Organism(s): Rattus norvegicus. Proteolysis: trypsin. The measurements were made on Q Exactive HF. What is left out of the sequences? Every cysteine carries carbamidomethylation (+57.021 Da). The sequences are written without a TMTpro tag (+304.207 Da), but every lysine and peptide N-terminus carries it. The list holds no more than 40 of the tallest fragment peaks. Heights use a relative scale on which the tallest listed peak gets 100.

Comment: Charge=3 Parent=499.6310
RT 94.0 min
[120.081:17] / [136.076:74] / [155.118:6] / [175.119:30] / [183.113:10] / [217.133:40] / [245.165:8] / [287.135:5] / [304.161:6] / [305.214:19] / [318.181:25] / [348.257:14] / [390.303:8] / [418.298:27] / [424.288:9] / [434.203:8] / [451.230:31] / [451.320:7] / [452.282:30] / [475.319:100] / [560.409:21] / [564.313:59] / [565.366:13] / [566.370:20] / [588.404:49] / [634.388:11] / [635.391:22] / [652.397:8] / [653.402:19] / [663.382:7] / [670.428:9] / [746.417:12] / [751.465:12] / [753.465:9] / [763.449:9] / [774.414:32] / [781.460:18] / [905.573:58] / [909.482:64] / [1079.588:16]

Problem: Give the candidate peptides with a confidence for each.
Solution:
1. LGIYT[-18.0106]VLFER [fairly confident, 90%]

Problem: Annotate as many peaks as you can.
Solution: 475.319 (b2); 136.076 (immonium Y); 909.482 (y7); 564.313 (y4); 588.404 (b3); 451.230 (y3); 175.119 (y1); 418.298 (b1); 560.409 (a3); 305.214 (whole tag); 120.081 (immonium F); 1079.588 (y9); 746.417 (y6); 751.465 (b4); 183.113 (int T[-18.0106]V); 390.303 (a1); 434.203 (y3-NH3); 663.382 (y5); 155.118 (int T[-18.0106]V-CO); 304.161 (y2); 287.135 (y2-NH3)